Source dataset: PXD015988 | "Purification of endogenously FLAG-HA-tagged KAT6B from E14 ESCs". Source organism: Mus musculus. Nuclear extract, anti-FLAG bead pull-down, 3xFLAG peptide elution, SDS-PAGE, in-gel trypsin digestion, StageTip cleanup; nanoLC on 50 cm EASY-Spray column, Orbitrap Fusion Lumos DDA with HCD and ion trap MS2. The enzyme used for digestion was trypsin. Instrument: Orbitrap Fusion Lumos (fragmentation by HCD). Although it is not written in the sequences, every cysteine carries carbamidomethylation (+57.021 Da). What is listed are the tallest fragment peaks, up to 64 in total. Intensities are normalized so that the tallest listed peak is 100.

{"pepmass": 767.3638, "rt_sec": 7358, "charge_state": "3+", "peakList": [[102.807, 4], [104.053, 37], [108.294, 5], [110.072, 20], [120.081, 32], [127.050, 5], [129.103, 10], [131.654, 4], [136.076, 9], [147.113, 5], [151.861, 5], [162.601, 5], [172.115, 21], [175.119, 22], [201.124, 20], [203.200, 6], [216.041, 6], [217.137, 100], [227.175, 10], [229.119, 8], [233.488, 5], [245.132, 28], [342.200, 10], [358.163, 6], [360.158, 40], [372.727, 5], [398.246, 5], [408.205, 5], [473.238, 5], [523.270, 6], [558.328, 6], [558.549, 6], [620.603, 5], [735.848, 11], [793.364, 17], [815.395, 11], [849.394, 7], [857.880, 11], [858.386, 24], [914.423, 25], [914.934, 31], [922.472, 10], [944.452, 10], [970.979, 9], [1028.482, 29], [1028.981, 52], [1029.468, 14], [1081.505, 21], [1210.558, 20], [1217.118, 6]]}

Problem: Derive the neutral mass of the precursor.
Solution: 2299.070 Da, obtained as 3 × (m/z − 1.00728).

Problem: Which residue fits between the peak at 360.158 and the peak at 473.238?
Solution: The interval measures 113.080 and matches leucine or isoleucine (L/I), residue mass 113.084.

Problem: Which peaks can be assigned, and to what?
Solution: [(175.12, "y(1) +R"), (815.40, "y(6)"), (408.21, "y(6)++"), (944.45, "y(7) +E"), (1081.51, "y(8) +H"), (1210.56, "y(9) +E"), (735.85, "y(11)++ +FL"), (793.36, "y(12)++ +D"), (857.88, "y(13)++ +E"), (914.42, "y(14)++ +L"), (970.98, "y(15)++ +L"), (1028.48, "y(16)++ +D"), (245.13, "b(2) +ML"), (360.16, "b(3) +D"), (473.24, "b(4) +L"), (217.14, "a(2)"), (201.12, "LD-CO internal"), (227.18, "LL internal"), (229.12, "LD internal"), (342.20, "LDL internal"), (358.16, "LED internal"), (104.05, "imm. M"), (110.07, "imm. H"), (120.08, "imm. F"), (136.08, "imm. Y"), (1028.98, "y(16)++ 13C")]

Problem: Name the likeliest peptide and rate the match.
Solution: MLDLLEDFLEHEGYKYER [secure, 99%]

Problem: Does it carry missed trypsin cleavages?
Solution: After K15; 1 in total.